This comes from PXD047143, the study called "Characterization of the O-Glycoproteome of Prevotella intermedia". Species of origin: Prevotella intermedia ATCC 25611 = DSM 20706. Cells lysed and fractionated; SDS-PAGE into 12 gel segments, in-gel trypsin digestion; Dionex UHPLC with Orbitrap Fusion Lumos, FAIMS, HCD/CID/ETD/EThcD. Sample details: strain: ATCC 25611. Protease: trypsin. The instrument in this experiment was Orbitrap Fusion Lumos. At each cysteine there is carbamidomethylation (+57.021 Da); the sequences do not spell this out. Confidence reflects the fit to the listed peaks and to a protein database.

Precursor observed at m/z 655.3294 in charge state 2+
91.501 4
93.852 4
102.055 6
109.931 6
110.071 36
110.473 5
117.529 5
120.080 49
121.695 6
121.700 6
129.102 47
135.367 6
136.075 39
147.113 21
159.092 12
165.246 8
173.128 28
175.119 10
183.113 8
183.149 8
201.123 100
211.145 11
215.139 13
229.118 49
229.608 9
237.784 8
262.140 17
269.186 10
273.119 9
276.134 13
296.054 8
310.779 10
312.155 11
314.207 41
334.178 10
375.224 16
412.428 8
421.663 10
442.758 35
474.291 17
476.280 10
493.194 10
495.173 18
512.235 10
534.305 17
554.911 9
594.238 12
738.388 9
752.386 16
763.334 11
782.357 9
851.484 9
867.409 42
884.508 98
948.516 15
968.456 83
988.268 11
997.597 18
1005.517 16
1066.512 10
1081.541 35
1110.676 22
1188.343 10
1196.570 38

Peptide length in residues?
11 amino acid residues.

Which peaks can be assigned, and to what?
147.113: y1
262.140: y2
375.224: y3
474.291: y4
752.386: y6
867.409: y7
968.456: y8
1081.541: y9
1196.570: y10
229.118: b2
129.102: y1-18
201.123: a2
314.207: a3
215.139: internal IT
493.194: internal DYDV
495.173: internal TDYD
136.075: immonium Y

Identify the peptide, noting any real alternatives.
1. IDITDYDVLDK, 99%

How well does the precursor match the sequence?
A theoretical m/z of 655.3297 puts the error at -0.5 ppm.

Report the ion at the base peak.
The peak at m/z 201.123 is a2: the first 2 residues (ID), charge 1+, minus CO.

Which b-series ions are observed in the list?
b2.

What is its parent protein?
5'-nucleotidase SurE (surE, A0A1P8JMH6), residues 240 to 250.